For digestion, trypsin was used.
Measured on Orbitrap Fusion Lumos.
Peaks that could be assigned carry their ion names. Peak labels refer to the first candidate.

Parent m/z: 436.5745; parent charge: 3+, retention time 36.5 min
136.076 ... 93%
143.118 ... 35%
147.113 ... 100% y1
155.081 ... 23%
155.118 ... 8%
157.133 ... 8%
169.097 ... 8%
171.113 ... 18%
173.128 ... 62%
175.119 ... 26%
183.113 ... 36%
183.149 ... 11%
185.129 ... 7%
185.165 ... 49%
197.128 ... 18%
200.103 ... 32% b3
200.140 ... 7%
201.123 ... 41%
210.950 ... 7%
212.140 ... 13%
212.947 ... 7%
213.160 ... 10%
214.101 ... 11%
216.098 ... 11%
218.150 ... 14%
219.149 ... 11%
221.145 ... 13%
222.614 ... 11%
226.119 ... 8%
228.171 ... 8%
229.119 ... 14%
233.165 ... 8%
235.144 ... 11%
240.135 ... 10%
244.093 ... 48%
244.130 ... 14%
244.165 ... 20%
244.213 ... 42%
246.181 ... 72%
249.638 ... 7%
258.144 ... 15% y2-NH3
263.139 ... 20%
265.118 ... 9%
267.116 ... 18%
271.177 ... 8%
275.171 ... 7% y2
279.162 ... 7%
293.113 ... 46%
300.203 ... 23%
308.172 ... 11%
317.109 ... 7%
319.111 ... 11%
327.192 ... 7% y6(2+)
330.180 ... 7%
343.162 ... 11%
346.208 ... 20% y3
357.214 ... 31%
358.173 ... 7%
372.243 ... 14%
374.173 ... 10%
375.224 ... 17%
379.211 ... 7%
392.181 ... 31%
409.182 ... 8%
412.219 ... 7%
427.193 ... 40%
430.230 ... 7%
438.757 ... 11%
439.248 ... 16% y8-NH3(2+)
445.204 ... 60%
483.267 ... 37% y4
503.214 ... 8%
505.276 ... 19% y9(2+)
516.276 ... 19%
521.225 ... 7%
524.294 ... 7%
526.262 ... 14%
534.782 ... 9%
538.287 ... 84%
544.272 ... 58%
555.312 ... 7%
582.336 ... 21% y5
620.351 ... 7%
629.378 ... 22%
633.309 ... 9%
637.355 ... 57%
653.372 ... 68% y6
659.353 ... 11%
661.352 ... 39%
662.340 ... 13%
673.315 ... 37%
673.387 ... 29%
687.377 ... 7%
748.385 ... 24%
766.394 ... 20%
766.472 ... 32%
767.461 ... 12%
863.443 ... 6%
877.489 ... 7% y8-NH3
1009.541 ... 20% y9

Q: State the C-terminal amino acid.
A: Lysine, written K.

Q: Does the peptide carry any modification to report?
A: Modifications to report: none.

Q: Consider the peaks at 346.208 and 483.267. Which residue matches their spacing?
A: The residue matching the gap of 137.059 is histidine (H), residue mass 137.059.

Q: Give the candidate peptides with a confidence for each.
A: AGAVDQLAVHAQK
Conf.: almost certain
Other contenders: -
Likely also present: KDGGSVEVYEVK [z=3] - b2 244.130, y2 246.181, b4 358.173, y3 375.224, b5 445.204, y4 538.287, b6 544.272, y5 637.355, b7 673.315, y6 766.394